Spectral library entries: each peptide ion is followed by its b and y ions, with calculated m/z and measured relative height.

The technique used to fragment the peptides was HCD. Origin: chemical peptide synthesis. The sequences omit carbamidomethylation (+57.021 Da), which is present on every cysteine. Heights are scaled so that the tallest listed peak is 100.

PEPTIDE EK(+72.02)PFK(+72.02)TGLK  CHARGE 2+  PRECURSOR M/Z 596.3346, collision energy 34
147.113	12	y1
260.197	2	y2
317.218	5	y3
330.166	13	b2
418.266	16	y4
431.755	24	y7^2
531.813	2	y8^2
618.382	14	y5
765.451	12	y6
862.503	100	y7

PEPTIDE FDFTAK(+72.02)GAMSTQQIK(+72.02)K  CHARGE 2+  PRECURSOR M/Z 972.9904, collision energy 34
147.113	14	y1
263.103	38	b2
347.229	58	y2
410.171	10	b3
460.313	28	y3
511.219	9	b4
582.256	8	b5
588.372	15	y4
682.366	4	y11^2
716.430	9	y5
782.372	6	b6
817.478	12	y6
904.510	31	y7
1035.550	26	y8
1106.587	17	y9
1163.609	100	y10
1363.725	37	y11
1434.762	19	y12
1535.810	7	y13

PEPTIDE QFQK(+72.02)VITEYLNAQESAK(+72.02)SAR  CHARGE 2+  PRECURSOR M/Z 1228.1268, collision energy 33
175.119	25	y1
276.134	23	b2
333.188	18	y3
404.193	57	b3
533.304	15	y4
604.309	31	b4
691.373	29	y6
703.377	21	b5
820.400	23	y14^2
820.416	23	y7
948.474	31	y8
1019.512	40	y9
1133.555	86	y10
1246.639	56	y11
1409.702	76	y12
1538.745	35	y13
1639.792	100	y14
1752.876	83	y15
1851.912	27	b15
1851.945	27	y16

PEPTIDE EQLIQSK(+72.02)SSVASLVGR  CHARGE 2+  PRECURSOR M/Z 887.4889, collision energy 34
175.119	18	y1
232.140	19	y2
258.108	59	b2
331.209	11	y3
371.193	33	b3
444.293	6	y4
484.277	4	b4
531.325	15	y5
602.362	21	y6
701.430	10	y7
788.462	19	y8
875.495	58	y9
1075.611	31	y10
1162.643	87	y11
1290.701	100	y12
1403.785	34	y13
1516.869	11	y14

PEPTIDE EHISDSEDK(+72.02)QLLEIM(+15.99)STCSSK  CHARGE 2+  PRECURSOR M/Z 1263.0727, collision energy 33
147.113	69	y1
234.145	49	y2
267.109	75	b2
321.177	100	y3

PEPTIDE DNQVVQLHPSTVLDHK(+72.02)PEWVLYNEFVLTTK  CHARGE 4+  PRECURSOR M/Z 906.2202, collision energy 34
147.113	70	y1
230.077	51	b2
248.160	28	y2
349.208	50	y3
358.136	100	b3
457.204	32	b4
462.292	57	y4
556.273	11	b5
561.361	37	y5
708.429	49	y6
797.415	14	b7
837.472	34	y7
842.426	14	b15^2
934.474	28	b8
942.484	36	b16^2
942.488	36	y23^3
951.515	97	y8
970.014	18	y15^2
1055.532	29	b18^2
1114.578	92	y9
1148.572	38	b19^2
1198.106	52	b20^2
1227.662	80	y10
1254.648	17	b21^2
1326.730	18	y11
1344.700	31	y22^2
1683.845	16	b15
1738.905	39	y14

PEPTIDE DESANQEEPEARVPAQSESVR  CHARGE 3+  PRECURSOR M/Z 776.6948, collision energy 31
175.119	25	y1
245.077	41	b2
332.109	17	b3
353.180	1	y6^2
361.219	7	y3
403.146	3	b4
437.225	7	y8^2
490.262	1	y4
517.189	7	b5
564.810	3	y10^2
577.294	4	y5
600.328	11	y11^2
645.247	6	b6
664.849	1	y12^2
705.353	7	y6
713.376	75	y13^2
774.290	2	b7
776.390	67	y7
776.847	10	b14^2
777.897	100	y14^2
842.418	49	y15^2
873.442	18	y8
903.333	1	b8
906.448	25	y16^2
963.469	38	y17^2
972.511	4	y9
984.432	1	b18^2
998.988	14	y18^2
1042.504	17	y19^2

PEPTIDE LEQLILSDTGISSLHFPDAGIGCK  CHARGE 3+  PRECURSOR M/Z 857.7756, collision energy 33
147.113	22	y1
243.134	35	b2
307.143	10	y2
364.165	30	y3
371.193	86	b3
477.249	5	y4
484.277	34	b4
534.270	15	y5
597.361	6	b5
605.308	30	y6
694.835	8	y13^2
720.334	7	y7
779.888	5	y15^2
817.387	100	y8
830.412	13	y16^2
887.925	12	y17^2
931.441	29	y18^2
964.456	37	y9
987.983	32	y19^2
1044.525	11	y20^2
1101.067	6	y21^2
1101.515	35	y10
1214.599	9	y11
1301.631	11	y12
1388.663	24	y13
1659.816	5	y16
1861.875	5	y18

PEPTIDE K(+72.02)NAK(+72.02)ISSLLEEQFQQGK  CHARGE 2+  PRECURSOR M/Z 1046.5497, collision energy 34
147.113	3	y1
204.134	9	y2
315.166	60	b2
332.193	13	y3
386.203	100	b3
460.251	12	y4
586.320	33	b4
607.320	27	y5
699.404	11	b5
735.378	12	y6
786.436	3	b6
864.421	16	y7
986.552	2	b8
993.464	19	y8
1106.548	21	y9
1219.632	11	y10
1306.664	15	y11
1393.696	44	y12
1506.780	22	y13
1706.896	5	y14
1777.933	4	y15

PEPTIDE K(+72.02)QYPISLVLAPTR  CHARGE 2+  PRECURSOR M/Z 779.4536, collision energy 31
175.119	11	y1
276.167	2	y2
329.182	100	b2
373.219	25	y3
385.250	1	y7^2
444.257	18	y4
485.308	1	y9^2
492.245	41	b3
533.835	1	y10^2
557.341	14	y5
589.298	1	b4
615.366	1	y11^2
656.409	8	y6
769.493	5	y7
789.414	1	b6
856.525	10	y8
969.609	3	y9
1066.662	30	y10
1185.688	1	b10
1229.725	7	y11

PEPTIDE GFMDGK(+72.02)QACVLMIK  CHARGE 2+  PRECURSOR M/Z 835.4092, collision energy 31
147.113	100	y1
205.097	91	b2
260.197	79	y2
336.138	20	b3
391.237	69	y3
451.165	16	b4
504.321	58	y4
508.186	2	b5
603.390	39	y5
610.331	7	y10^2
705.814	1	b12^2
708.302	10	b6
907.398	7	b8
1219.654	16	y10
1279.581	1	b11
1465.721	1	y12